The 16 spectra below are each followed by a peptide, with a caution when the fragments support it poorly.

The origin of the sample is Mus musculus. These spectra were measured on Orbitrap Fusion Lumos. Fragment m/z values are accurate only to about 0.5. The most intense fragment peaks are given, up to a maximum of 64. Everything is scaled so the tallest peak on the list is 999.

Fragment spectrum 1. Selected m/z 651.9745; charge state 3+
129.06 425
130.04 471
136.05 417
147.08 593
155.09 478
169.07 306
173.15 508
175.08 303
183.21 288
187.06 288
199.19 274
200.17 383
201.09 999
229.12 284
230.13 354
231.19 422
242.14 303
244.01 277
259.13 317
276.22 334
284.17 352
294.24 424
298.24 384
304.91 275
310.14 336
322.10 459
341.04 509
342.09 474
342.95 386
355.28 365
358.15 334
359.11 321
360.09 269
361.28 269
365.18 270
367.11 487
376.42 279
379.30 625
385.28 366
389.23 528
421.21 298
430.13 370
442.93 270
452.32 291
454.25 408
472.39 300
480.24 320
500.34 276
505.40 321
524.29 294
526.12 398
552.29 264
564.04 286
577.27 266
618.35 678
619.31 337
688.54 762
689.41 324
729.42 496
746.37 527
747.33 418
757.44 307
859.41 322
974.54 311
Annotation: 147.08 = y1, 276.22 = y2, 389.23 = y3, 618.35 = y5, 746.37 = y6, 859.41 = y7, 974.54 = y8, 155.09 = b2, 284.17 = b3, 129.06 = y1-H2O, 500.34 = y4-NH3, 385.28 = b8-H3PO4++ or b4
First choice: GPETSS[Phospho]LDLDIQTQLEK
Certainty: 45%
Runners-up: GPET[Phospho]SSLDLDIQTQLEK (confidence 30%); GPETS[Phospho]SLDLDIQTQLEK (confidence 25%)
The fragments leave the site open.
Species: Mus musculus; Precursor neutral mass: 1952.902 Da

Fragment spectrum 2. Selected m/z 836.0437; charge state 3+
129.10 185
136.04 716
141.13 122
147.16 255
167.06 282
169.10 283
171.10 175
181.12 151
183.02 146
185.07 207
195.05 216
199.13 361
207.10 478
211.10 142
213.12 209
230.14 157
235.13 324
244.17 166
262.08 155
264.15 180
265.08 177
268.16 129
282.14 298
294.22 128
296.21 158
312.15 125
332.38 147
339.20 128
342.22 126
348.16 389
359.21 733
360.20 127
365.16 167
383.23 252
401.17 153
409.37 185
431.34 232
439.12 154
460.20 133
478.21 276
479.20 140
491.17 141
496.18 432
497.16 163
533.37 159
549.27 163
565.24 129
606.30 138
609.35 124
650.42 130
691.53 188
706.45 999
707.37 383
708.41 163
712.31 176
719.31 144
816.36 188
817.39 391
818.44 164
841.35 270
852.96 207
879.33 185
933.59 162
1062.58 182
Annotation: 147.16 = y1, 262.08 = y2, 359.21 = y3, 496.18 = y4, 609.35 = y5, 706.45 = y6, 933.59 = y8, 1062.58 = y9, 691.53 = y12++, 235.13 = b2, 129.10 = y1-H2O, 244.17 = y2-H2O, 342.22 = y3-NH3, 478.21 = y4-H2O, 207.10 = a2, 136.04 = imm. Y, 360.20 = y3 M+1, 497.16 = y4 M+1, 707.37 = y6 M+1
First choice: YAPTTTPS[Phospho]PEDGFEVQPLHPDK
Certainty: 60%
Runners-up: YAPTTT[Phospho]PSPEDGFEVQPLHPDK (confidence 25%); YAPT[Phospho]TTPSPEDGFEVQPLHPDK (confidence 5%); YAPTT[Phospho]TPSPEDGFEVQPLHPDK (confidence 5%)
The fragments leave the site open.
Species: Mus musculus; Precursor neutral mass: 2505.109 Da

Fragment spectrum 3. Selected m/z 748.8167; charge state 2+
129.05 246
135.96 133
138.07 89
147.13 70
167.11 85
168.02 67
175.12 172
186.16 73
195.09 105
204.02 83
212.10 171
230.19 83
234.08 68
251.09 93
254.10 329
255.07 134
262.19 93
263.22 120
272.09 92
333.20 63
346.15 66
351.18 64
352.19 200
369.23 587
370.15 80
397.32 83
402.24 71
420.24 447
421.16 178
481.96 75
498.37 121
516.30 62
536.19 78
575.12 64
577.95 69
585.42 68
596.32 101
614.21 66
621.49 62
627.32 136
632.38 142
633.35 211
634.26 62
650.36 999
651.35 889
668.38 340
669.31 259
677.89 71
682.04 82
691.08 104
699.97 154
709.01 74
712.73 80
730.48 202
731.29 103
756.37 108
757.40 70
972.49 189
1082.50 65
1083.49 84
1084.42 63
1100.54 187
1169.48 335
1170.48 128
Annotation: 175.12 = y1, 272.09 = y2, 498.37 = y4, 627.32 = y5, 756.37 = y6, 972.49 = y8, 1100.54 = y9, 230.19 = b2, 397.32 = b3, 254.10 = y2-H2O, 351.18 = y3-H2O, 352.19 = y3-NH3, 1082.50 = y9-H2O, 1083.49 = y9-NH3, 1169.48 = y10-H3PO4, 585.42 = y10-H3PO4++, 212.10 = b2-H2O, 369.23 = y3 or a3, 699.97 = precursor-H3PO4++, 1084.42 = y9-NH3 M+1, 1170.48 = y10-H3PO4 M+1
First choice: KTS[Phospho]QSEEEEPPR
Certainty: 98%
Runners-up: nothing close
Mods: phosphorylation on S3; Elemental formula: C57H94N17O28P; Cleavages seen: 8 of 11; Species: Mus musculus; Precursor neutral mass: 1495.619 Da

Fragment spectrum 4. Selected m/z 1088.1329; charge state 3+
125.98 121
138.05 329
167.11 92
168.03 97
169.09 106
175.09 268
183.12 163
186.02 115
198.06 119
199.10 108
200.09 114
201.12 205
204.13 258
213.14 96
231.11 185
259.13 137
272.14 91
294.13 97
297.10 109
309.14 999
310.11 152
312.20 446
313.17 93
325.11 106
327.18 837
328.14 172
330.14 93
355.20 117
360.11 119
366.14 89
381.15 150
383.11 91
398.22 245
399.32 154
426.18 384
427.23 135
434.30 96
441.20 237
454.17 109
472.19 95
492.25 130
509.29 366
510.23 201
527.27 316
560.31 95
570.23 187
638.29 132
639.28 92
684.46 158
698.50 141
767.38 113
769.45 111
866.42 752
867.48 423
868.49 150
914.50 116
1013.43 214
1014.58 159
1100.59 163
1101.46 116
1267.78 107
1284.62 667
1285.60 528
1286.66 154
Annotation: 175.09 = y1, 312.20 = y2, 441.20 = y3, 570.23 = y4, 769.45 = y6, 866.42 = y7, 1013.43 = y8, 1100.59 = y9, 1284.62 = y11, 327.18 = b3, 426.18 = b4, 527.27 = b5, 914.50 = b8, 294.13 = y2-H2O, 684.46 = y12-H3PO4++, 309.14 = b3-H2O, 509.29 = b5-H2O, 638.29 = b6-H2O, 398.22 = a4, 427.23 = b4 M+1, 867.48 = y7 M+1, 1014.58 = y8 M+1, 1101.46 = y9 M+1, 1285.60 = y11 M+1
First choice: [Gln->pyro-Glu]-QSQVTEEEAAAAQTEGPST[Phospho]PSSFPAQEEHR
Certainty: 85%
Runners-up: [Gln->pyro-Glu]-QSQVTEEEAAAAQTEGPS[Phospho]TPSSFPAQEEHR (confidence 5%)
The fragments leave the site open.
Mods: cyclisation to pyroglutamate on the N-terminus and phosphorylation on T19; Elemental formula: C132H201N38O57P; Cleavages seen: 13 of 29; Species: Mus musculus; Precursor neutral mass: 3261.377 Da

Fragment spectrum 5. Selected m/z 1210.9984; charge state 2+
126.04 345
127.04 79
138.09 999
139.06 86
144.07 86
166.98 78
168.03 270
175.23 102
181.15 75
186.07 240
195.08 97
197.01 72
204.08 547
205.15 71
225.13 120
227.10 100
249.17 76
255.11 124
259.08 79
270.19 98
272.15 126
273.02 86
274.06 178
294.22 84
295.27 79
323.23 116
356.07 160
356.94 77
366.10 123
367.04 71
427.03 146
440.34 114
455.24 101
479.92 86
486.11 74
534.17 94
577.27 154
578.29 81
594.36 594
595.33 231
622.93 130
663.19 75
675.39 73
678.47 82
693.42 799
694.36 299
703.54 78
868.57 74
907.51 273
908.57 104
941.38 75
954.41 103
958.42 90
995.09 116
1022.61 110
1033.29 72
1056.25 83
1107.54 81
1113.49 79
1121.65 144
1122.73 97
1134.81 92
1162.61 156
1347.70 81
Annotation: 175.23 = y1, 272.15 = y2, 440.34 = y4, 594.36 = y6, 693.42 = y7, 907.51 = y9, 1022.61 = y10, 1121.65 = y11, 249.17 = b2, 941.38 = b8, 1056.25 = b9, 255.11 = y2-NH3, 577.27 = y6-NH3, 675.39 = y7-H2O, 1347.70 = y13-H2O, 455.24 = b4-H3PO4, 958.42 = b9-H3PO4, 595.33 = y6 M+1, 694.36 = y7 M+1, 908.57 = y9 M+1, 1122.73 = y11 M+1
First choice: TFS[Phospho]HSDGEDEDVDVDVPGPAPR
Certainty: 45%
Runners-up: TFSHS[Phospho]DGEDEDVDVDVPGPAPR (confidence 40%); T[Phospho]FSHSDGEDEDVDVDVPGPAPR (confidence 10%)
The fragments leave the site open.
Species: Mus musculus; Precursor neutral mass: 2419.982 Da

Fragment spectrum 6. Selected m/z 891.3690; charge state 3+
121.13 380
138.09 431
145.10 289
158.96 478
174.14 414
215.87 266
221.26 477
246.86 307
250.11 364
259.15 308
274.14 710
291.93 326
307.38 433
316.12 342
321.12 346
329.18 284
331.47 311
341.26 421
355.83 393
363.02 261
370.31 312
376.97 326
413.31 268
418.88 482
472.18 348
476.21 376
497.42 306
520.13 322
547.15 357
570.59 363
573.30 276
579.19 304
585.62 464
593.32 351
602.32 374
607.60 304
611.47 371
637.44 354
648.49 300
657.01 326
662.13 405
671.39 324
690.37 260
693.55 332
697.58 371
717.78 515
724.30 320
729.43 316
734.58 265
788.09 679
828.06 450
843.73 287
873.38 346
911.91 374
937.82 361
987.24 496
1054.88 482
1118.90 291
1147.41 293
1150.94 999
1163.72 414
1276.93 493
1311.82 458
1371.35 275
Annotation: -
First choice: not identified
Precursor neutral mass: 2671.085 Da

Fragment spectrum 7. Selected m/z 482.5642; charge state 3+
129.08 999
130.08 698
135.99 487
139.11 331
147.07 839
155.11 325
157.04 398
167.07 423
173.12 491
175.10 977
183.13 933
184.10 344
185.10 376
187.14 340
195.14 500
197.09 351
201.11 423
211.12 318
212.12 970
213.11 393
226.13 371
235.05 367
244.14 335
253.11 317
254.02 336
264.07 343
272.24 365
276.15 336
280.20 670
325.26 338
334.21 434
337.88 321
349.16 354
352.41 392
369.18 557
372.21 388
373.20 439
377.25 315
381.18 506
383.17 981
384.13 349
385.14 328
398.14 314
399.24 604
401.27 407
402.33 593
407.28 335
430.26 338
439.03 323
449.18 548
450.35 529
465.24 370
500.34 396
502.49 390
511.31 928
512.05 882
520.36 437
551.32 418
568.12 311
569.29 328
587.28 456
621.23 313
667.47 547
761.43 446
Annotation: 175.10 = y1, 399.24 = y3, 500.34 = y4, 587.28 = y5, 761.43 = y7, 211.12 = b2, 430.26 = b8++, 568.12 = b11++, 183.13 = a2, 280.20 = a3, 337.88 = y6++ or b7-H3PO4++, 381.18 = y7++ or b8-H3PO4++
First choice: LPPS[Phospho]PLSSSTSHR
Certainty: 98%
Runners-up: nothing close
Mods: phosphorylation on S4; Elemental formula: C58H97N18O23P; Cleavages seen: 7 of 12; Species: Mus musculus; Precursor neutral mass: 1444.671 Da

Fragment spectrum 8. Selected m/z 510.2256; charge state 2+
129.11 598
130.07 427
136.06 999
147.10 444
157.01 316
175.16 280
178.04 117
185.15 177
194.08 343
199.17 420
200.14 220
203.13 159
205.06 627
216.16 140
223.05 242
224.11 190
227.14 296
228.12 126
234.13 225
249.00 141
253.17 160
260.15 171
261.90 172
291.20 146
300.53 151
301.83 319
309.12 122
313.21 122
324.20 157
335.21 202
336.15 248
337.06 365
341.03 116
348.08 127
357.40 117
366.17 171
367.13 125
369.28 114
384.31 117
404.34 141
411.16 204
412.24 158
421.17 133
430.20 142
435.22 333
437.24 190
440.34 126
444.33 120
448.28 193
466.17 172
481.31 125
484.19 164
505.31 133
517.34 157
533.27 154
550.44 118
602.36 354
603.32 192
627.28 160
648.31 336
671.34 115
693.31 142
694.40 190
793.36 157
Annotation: 147.10 = y1, 234.13 = y2, 335.21 = y3, 448.28 = y4, 505.31 = y5, 253.17 = y5++, 602.36 = y6, 301.83 = y6++, 129.11 = y1-H2O, 671.34 = y7-H3PO4, 223.05 = a2
First choice: YSS[Phospho]PGLTSK
Certainty: 80%
Runners-up: YS[Phospho]SPGLTSK (confidence 15%)
The fragments leave the site open.
Species: Mus musculus; Precursor neutral mass: 1018.437 Da

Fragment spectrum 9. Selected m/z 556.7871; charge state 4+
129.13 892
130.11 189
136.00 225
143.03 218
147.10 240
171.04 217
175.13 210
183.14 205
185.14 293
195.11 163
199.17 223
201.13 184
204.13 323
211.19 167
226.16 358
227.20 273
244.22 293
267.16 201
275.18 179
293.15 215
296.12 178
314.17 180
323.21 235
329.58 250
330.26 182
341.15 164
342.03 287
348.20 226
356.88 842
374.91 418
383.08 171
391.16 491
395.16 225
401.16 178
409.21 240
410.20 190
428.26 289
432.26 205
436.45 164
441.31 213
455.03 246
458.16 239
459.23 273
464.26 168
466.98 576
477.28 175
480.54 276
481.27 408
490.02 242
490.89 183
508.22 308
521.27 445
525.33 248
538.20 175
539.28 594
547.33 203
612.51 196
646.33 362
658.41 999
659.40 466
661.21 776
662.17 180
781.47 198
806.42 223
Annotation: 175.13 = y1, 342.03 = y2, 171.04 = b2, 806.42 = b8, 244.22 = y2-H3PO4, 428.26 = y4-H3PO4, 356.88 = y6-H3PO4++, 612.51 = y11-H3PO4++, 547.33 = b6-H2O, 143.03 = a2, 661.21 = y11++ or y12-H3PO4++
First choice: VAAGHELQPLAIVDQRPSS[Phospho]R
Certainty: 75%
Runners-up: VAAGHELQPLAIVDQRPS[Phospho]SR (confidence 10%); VTETVMNGGMKETLSLTVDAK (confidence 5%)
Species: Mus musculus; Precursor neutral mass: 2223.119 Da

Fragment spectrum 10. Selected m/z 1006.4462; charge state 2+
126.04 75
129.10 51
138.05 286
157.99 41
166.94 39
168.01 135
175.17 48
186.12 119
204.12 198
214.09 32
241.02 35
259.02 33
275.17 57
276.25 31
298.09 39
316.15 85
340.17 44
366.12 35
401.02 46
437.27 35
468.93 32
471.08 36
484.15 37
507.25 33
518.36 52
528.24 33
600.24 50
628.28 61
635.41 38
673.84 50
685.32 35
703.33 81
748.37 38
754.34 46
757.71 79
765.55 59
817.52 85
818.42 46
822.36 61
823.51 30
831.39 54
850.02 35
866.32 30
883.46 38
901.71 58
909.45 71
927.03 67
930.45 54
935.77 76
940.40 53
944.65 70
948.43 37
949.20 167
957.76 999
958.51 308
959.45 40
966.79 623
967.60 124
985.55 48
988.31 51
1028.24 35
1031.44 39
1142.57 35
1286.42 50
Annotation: -
First choice: unassigned
Precursor neutral mass: 2010.878 Da

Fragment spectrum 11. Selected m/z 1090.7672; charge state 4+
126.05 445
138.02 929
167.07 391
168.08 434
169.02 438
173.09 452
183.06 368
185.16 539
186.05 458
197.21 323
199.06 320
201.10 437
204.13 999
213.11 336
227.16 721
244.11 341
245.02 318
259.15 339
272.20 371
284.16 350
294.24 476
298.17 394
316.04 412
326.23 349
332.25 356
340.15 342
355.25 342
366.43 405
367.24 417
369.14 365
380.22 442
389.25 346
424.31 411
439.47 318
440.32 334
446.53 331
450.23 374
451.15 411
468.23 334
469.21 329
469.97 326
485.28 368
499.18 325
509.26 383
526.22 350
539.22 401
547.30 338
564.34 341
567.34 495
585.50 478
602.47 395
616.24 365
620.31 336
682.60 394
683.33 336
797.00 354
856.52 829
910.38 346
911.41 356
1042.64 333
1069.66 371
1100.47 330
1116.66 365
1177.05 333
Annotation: -
First choice: not identified
Precursor neutral mass: 4359.040 Da

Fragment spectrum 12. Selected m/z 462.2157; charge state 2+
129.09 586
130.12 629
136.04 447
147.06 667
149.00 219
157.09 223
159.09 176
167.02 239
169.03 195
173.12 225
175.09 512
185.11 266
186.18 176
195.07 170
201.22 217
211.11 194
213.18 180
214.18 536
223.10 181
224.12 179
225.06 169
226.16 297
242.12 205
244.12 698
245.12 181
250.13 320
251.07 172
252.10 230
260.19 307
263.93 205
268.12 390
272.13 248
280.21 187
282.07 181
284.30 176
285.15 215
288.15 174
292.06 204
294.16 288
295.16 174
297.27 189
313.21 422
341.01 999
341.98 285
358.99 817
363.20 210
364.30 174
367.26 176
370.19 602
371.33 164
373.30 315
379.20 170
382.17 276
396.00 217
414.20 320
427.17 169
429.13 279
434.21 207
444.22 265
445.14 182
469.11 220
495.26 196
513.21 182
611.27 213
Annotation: 147.06 = y1, 244.12 = y2, 513.21 = b5, 129.09 = y1-H2O, 226.16 = y2-H2O, 313.21 = y3-H3PO4, 611.27 = y6-H3PO4, 382.17 = b4-H2O, 495.26 = b5-H2O
First choice: DVQGIS[Phospho]PK
Certainty: 99%
Runners-up: nothing close
Mods: phosphorylation on S6; Elemental formula: C36H63N10O16P; Cleavages seen: 3 of 7; Species: Mus musculus; Precursor neutral mass: 922.417 Da

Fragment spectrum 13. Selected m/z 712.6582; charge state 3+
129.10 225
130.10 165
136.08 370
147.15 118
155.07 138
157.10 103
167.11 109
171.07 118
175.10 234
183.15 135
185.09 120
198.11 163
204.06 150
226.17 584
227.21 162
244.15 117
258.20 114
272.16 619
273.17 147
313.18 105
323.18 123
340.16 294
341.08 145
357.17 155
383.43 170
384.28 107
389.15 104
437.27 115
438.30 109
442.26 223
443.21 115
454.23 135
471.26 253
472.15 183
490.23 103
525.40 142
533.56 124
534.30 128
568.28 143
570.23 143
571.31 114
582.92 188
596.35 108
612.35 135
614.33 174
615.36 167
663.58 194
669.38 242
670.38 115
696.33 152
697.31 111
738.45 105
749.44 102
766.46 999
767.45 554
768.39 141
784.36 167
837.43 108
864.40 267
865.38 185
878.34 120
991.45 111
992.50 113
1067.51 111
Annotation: 175.10 = y1, 272.16 = y2, 864.40 = y8, 992.50 = y9, 340.16 = b3, 471.26 = b4, 568.28 = b5, 696.33 = b6, 157.10 = y1-H2O, 454.23 = y4-H3PO4, 525.40 = y5-H3PO4, 612.35 = y6-H3PO4, 669.38 = y7-H3PO4, 766.46 = y8-H3PO4, 323.18 = b3-NH3, 136.08 = imm. Y, 670.38 = y7-H3PO4 M+1, 767.45 = y8-H3PO4 M+1, 865.38 = y8 M+1
First choice: NPQMPQYTSPQPGSALS[Phospho]PR
Certainty: 98%
Runners-up: nothing close
Mods: phosphorylation on S17; Elemental formula: C88H139N26O32PS; Cleavages seen: 8 of 18; Species: Mus musculus; Precursor neutral mass: 2134.953 Da

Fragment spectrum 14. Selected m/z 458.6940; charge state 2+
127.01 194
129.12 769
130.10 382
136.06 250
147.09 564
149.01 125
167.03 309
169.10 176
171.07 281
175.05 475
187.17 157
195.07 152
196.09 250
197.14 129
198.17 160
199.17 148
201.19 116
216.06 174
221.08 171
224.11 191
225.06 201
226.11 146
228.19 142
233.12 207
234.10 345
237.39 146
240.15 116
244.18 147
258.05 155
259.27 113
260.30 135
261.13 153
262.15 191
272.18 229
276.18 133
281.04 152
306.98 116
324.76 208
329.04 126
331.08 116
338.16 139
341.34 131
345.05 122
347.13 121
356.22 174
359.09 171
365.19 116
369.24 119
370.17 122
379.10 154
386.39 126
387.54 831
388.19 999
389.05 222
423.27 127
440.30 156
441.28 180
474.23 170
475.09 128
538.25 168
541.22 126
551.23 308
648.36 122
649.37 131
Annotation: 147.09 = y1, 234.10 = y2, 388.19 = y4, 551.23 = y5, 648.36 = y6, 129.12 = y1-H2O, 171.07 = b2-H3PO4, 338.16 = a3, 136.06 = imm. Y, 389.05 = y4 M+1
First choice: TS[Phospho]PYPGSK
Certainty: 85%
Runners-up: T[Phospho]SPYPGSK (confidence 10%)
The fragments leave the site open.
Mods: phosphorylation on S2; Elemental formula: C37H58N9O16P; Cleavages seen: 5 of 7; Species: Mus musculus; Precursor neutral mass: 915.373 Da

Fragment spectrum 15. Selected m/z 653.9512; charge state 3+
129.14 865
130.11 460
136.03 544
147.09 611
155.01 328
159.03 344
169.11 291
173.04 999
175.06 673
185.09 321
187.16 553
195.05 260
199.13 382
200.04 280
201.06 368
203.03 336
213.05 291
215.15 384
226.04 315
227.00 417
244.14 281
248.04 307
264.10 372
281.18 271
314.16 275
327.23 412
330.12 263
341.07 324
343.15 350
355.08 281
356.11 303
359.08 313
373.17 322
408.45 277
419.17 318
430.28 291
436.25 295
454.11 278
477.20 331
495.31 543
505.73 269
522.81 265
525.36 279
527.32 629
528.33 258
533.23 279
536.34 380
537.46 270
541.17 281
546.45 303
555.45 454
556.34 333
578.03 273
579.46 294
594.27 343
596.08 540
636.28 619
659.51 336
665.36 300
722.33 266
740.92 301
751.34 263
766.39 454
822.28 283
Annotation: 175.06 = y1, 373.17 = y3, 430.28 = y4, 527.32 = y5, 751.34 = y7, 495.31 = b4, 594.27 = b5, 665.36 = b6, 722.33 = b7, 419.17 = b8++, 215.15 = a2, 528.33 = y5 M+1
First choice: EIHDVAGDGDSLGS[Phospho]PGPTR
Certainty: 98%
Runners-up: nothing close
Mods: phosphorylation on S14; Elemental formula: C77H123N24O34P; Cleavages seen: 10 of 18; Species: Mus musculus; Precursor neutral mass: 1958.832 Da

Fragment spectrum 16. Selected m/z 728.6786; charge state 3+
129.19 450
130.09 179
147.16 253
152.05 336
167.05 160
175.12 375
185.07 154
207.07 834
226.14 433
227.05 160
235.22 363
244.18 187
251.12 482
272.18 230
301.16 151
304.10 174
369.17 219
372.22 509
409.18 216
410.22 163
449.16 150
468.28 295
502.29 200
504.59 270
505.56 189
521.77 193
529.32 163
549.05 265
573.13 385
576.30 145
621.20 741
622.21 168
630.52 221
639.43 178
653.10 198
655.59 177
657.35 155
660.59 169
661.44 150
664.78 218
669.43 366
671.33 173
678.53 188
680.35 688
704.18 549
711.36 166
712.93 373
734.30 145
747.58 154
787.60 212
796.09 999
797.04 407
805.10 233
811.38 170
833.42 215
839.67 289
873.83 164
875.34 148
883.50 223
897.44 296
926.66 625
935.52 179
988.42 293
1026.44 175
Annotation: -
First choice: no peptide assigned
Precursor neutral mass: 2183.014 Da